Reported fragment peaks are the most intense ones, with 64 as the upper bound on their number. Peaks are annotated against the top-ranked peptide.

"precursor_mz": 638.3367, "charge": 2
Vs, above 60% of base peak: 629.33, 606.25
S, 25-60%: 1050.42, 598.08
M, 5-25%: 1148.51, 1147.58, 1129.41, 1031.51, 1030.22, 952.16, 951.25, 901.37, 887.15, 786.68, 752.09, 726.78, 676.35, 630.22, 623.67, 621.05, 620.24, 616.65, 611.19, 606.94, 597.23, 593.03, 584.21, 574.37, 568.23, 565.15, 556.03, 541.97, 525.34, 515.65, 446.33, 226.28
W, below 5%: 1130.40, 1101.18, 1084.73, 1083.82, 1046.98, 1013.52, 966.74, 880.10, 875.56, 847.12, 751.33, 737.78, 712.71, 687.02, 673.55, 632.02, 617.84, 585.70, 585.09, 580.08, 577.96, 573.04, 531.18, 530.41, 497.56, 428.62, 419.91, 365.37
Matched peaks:
446.33: y4
751.33: y7
951.25: y9
1050.42: y10
1147.58: y11
574.37: y11²⁺
525.34: b5
901.37: b9
1030.22: b10
515.65: b10²⁺
1129.41: b11
1013.52: b10-NH3
629.33: parent-H2O²⁺
952.16: y9 13C
1148.51: y11 13C
Proposed peptide: KPVAEM(ox)SAAEVK
Certainty: near certain
Modifications: oxidation on M6
Elemental formula: C54H94N14O19S
Theoretical neutral mass: 1274.6540 Da
Precursor mass error: +3.8 ppm
Explained intensity: 39%
From protein: Ribonuclease P protein component (rnpA, A0A2T5IIM3)
Species: Trichococcus patagoniensis
Precursor neutral mass: 1274.659 Da
Order taken from the database: A4-E5, M6-A8

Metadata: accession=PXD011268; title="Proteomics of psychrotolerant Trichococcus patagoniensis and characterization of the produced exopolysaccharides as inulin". Species of origin: Trichococcus patagoniensis. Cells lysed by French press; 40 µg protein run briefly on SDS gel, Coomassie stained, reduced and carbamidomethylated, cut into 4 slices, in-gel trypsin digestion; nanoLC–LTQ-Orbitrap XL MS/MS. Sample details: strain: DSM 18806T; material: cells; treatment: growth at 30 °C; extract: French press lysate, in-gel tryptic digest; fraction: gel slice d. Proteins were digested with trypsin. Acquired with CID fragmentation. The fragment scans are low resolution (about ±0.5 m/z).